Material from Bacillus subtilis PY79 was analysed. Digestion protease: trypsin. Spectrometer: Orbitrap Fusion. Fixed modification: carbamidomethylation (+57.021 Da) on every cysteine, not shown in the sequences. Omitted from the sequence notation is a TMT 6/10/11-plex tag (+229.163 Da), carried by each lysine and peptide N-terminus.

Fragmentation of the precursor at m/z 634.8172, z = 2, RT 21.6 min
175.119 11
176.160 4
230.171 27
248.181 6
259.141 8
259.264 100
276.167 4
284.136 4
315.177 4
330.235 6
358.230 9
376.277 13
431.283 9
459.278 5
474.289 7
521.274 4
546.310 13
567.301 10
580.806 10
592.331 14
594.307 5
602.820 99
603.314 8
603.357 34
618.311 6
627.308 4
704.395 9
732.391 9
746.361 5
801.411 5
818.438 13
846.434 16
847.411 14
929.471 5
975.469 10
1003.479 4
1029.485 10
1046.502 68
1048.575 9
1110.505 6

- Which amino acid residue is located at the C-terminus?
  Arginine, i.e. R.

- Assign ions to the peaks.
  175.119: y1 | 230.171: cleaved tag | 259.141: y2-NH3 | 276.167: y2 | 330.235: a1 | 358.230: b1 | 431.283: a2 | 459.278: b2 | 546.310: b3 | 602.820: p-CH4SO++ | 704.395: a4 | 732.391: b4 | 746.361: y6-CH4SO | 818.438: a5 | 846.434: b5 | 847.411: y7-CH4SO | 929.471: b6-CH4SO

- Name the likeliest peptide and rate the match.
  * QTSWNM(ox)TR (high)

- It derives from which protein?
  Penicillin-binding protein 1F (pbpF, P38050), residues 507 to 514.